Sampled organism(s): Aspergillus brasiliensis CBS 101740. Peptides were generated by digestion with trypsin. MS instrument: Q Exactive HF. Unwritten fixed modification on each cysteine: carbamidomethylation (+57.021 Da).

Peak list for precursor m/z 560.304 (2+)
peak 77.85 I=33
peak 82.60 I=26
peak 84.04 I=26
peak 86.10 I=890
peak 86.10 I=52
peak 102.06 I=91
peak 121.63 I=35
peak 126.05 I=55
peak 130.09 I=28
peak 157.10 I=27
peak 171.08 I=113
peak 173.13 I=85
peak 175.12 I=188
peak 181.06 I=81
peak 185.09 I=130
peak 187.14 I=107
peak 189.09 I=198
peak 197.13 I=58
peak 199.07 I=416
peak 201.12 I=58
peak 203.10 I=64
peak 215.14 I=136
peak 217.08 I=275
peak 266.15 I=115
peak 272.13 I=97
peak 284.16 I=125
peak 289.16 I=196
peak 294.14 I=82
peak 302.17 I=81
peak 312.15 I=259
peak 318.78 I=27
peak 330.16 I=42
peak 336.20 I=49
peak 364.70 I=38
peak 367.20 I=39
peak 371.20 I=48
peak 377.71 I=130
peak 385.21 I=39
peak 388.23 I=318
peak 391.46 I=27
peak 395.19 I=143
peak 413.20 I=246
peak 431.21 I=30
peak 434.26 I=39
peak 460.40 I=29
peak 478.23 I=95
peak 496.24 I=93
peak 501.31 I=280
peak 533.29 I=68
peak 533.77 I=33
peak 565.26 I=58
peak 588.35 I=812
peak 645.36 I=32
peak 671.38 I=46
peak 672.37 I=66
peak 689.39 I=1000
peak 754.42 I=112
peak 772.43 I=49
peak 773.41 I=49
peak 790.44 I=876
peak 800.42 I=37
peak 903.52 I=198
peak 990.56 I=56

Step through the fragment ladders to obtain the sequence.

The uncharged mass of the precursor at m/z 560.304 (2+) is 1118.593 Da.

y-ion ladder, read starting at the C-terminus, from H2O plus a proton (19.018):
y1 175.12: +156.10 = R
y2 289.16: +114.04 = N
y3 388.23: +99.07 = V
y4 501.31: +113.08 = L/I
y5 588.35: +87.04 = S
y6 689.39: +101.04 = T
y7 790.44: +101.05 = T
y8 903.52: +113.08 = L/I
y9 990.56: +87.04 = S
Spacing between the final y ion and MH+: 129.04 = E

The b series goes from the N-terminus, and its starting value is a proton (1.007):
b2 217.08: +216.07 = a gap, perhaps D + T, or E + S
b3 330.16: +113.08 = L/I
b4 431.21: +101.05 = T

Result: ESLTTSIVNR, 1118.593 Da (calculated). The steps do not tell L from I, so the letters chosen there are not shown by the ladders.

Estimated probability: 99%
Peak labels:
  84.04 E-H2O immonium
  86.10 L/I immonium
  102.06 a1
  173.13 internal SL-CO
  175.12 y1
  185.09 internal TT-H2O
  187.14 internal LT-CO
  189.09 a2
  197.13 internal LT-H2O
  199.07 b2-H2O
  201.12 internal SL
  203.10 internal TT
  215.14 internal LT
  217.08 b2
  272.13 y2-NH3
  289.16 y2
  302.17 a3
  312.15 b3-H2O
  330.16 b3
  336.20 y6-H2O++
  371.20 y3-NH3
  388.23 y3
  413.20 b4-H2O
  431.21 b4
  501.31 y4
  588.35 y5
  671.38 y6-H2O
  672.37 y6-NH3
  689.39 y6
  772.43 y7-H2O
  773.41 y7-NH3
  790.44 y7
  903.52 y8
  990.56 y9